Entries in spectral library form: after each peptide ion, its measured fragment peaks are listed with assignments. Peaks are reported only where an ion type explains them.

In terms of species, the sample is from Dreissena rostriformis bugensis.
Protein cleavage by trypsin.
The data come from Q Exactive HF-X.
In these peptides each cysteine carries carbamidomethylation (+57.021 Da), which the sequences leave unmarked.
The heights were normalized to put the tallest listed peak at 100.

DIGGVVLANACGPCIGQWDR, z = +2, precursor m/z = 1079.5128
MZ 175.119 relInt 55 assignment y1
MZ 201.124 relInt 27 assignment a2
MZ 214.119 relInt 31 assignment internal-GGV
MZ 229.118 relInt 22 assignment b2
MZ 313.187 relInt 33 assignment internal-GGVV
MZ 327.204 relInt 30 assignment internal-IGGV
MZ 343.163 relInt 78 assignment b4
MZ 414.235 relInt 57 assignment a5
MZ 442.229 relInt 86 assignment b5
MZ 476.226 relInt 33 assignment y3
MZ 513.306 relInt 29 assignment a6
MZ 541.298 relInt 59 assignment b6
MZ 604.282 relInt 17 assignment y4
MZ 654.386 relInt 23 assignment b7
MZ 661.304 relInt 86 assignment y5
MZ 910.498 relInt 21 assignment b10
MZ 1031.474 relInt 40 assignment y8
MZ 1088.494 relInt 94 assignment y9
MZ 1248.526 relInt 89 assignment y10
MZ 1319.562 relInt 55 assignment y11
MZ 1433.596 relInt 90 assignment y12
MZ 1504.645 relInt 100 assignment y13
MZ 1617.720 relInt 64 assignment y14
Posterior probability: 99%